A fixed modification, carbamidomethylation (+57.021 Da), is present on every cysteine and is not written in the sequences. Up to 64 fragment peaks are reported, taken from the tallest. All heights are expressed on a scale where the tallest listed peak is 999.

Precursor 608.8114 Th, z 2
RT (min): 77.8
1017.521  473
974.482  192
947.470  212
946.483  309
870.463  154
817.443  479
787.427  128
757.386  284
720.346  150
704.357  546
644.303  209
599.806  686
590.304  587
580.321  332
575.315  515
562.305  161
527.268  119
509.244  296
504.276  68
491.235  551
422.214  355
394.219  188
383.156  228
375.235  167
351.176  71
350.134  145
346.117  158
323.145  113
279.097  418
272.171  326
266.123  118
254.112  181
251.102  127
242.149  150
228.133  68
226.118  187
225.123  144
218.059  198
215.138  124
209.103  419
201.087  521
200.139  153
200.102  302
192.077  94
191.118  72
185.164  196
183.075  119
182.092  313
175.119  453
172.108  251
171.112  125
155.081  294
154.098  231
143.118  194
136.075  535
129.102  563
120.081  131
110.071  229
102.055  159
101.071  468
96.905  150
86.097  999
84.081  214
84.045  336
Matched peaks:
  84.045 E-H2O immonium
  86.097 L/I immonium
  101.071 a1
  102.055 E immonium
  172.108 a2
  175.119 y1
  182.092 b2-H2O
  183.075 b2-NH3
  200.102 b2
  254.112 b3-NH3
  375.235 y3
  383.156 b4-NH3
  504.276 y4
  575.315 y5
  599.806 p-H2O 2+
  704.357 y6
  817.443 y7
  946.483 y8
  1017.521 y9
Putative peptide: QAAELEAESIR (99%)
Elemental formula: C50H85N15O20; Calculated monoisotopic mass: 1215.6095 Da; Error: -1.1 ppm; Intensity explained: 40%; Cleavages seen: 8 of 10; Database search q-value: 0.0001; Order not shown by the fragments: Q1-A2, S9-I10

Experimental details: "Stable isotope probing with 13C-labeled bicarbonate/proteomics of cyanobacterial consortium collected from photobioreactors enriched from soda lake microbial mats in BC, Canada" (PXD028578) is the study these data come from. Stable isotope probing with 13C-bicarbonate combined with metaproteomics was used to follow carbon transfer from the cyanobacterium Candidatus Phormidium alkaliphilum to heterotrophic members of an alkaliphilic soda-lake consortium. Cultures from a stirred photobioreactor received 2% 13C bicarbonate under a 16:8 h light:dark cycle. Samples were taken initially and at the end of each day and night over two days. Sample details: organism: cyanobacterial consortium (Candidatus Phormidium alkaliphilum with heterotrophic bacteria); material: cell pellet; treatment: 13C-bicarbonate (2% 13C); setting: stirred photobioreactor, 16:8 h light:dark. The digestion used trypsin. Which instrument and fragmentation? Q Exactive and HCD.